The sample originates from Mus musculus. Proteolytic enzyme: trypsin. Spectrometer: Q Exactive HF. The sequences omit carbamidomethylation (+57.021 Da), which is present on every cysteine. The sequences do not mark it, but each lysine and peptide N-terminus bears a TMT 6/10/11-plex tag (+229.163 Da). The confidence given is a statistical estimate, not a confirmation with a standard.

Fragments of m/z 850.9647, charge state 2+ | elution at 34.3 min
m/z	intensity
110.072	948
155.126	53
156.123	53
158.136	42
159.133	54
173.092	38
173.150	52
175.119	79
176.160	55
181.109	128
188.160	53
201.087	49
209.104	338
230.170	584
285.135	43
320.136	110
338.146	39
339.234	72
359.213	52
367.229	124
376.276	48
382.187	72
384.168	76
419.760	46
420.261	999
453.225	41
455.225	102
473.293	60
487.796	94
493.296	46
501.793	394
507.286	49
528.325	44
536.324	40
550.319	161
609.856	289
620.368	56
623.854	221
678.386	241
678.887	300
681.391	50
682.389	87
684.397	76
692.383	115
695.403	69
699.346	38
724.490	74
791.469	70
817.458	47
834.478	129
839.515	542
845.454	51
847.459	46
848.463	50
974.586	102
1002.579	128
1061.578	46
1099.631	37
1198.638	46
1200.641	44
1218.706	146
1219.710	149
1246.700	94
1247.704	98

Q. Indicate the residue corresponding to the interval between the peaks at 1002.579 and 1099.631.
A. The observed gap, 97.052, agrees with the residue mass of proline (P), 97.053.

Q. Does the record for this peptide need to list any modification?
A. No, there is none to report.

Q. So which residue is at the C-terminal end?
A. The residue is valine (V).

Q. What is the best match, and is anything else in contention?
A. HKDYPFHAEV [0.99]

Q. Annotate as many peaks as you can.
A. 455.225 [y4], 699.346 [y6], 367.229 [b1], 724.490 [b2], 839.515 [b3], 1002.579 [b4], 1099.631 [b5], 550.319 [b5^2+], 1246.700 [b6], 623.854 [b6^2+], 692.383 [b7^2+], 339.234 [a1], 974.586 [a4], 1218.706 [a6], 320.136 [internal HAE-H2O], 338.146 [internal HAE], 382.187 [internal PFH], 453.225 [internal PFHA], 110.072 [H immonium], 230.170 [tag ion], 1219.710 [a6 13C], 1247.704 [b6 13C]

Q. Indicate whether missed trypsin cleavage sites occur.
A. It contains 1, located after K2.

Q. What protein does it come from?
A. Aldo-keto reductase family 1 member B1 (Akr1b1, P45376), residues 307 to 316.

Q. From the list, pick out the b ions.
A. b1, b2, b3, b4, b5, b6 and b7.

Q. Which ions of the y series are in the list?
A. y4 and y6.